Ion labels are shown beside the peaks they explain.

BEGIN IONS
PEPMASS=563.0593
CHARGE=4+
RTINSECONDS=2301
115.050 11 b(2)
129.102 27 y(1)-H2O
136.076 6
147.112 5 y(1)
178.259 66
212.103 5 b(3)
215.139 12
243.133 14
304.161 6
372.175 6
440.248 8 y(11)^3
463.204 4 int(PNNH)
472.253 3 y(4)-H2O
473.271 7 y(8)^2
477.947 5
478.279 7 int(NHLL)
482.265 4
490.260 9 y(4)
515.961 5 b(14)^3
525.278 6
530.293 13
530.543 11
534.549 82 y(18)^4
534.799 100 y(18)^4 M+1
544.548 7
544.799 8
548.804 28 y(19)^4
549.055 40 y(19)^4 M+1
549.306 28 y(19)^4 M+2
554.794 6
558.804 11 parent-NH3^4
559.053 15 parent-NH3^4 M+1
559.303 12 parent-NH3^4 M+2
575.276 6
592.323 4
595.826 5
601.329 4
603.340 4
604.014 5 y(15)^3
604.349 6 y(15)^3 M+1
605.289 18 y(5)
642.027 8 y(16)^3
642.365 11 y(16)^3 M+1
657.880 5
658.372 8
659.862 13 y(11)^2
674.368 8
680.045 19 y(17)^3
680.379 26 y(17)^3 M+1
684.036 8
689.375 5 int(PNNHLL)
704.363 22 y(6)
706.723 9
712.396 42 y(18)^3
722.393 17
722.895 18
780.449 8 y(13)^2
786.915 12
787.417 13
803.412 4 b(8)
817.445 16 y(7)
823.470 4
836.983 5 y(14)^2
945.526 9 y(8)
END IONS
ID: GGPNNHLLKNMKKIVDQNTK (0.99)
PTMs: none | Molecular formula: C96H165N31O29S | Theoretical neutral mass: 2248.2110 Da | Mass error: -1.3 ppm | Explained intensity: 68% | Cleavages seen: 15 of 19 | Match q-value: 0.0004 | Protein's organism: Homo sapiens | Neutral mass: 2248.208 Da | Residues the ladder does not order: N10-K12, Q17-T19

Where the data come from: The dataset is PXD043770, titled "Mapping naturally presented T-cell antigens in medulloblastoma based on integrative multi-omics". Organism of origin: Homo sapiens. No protease was added before measurement. Measured on Orbitrap Fusion Lumos (HCD).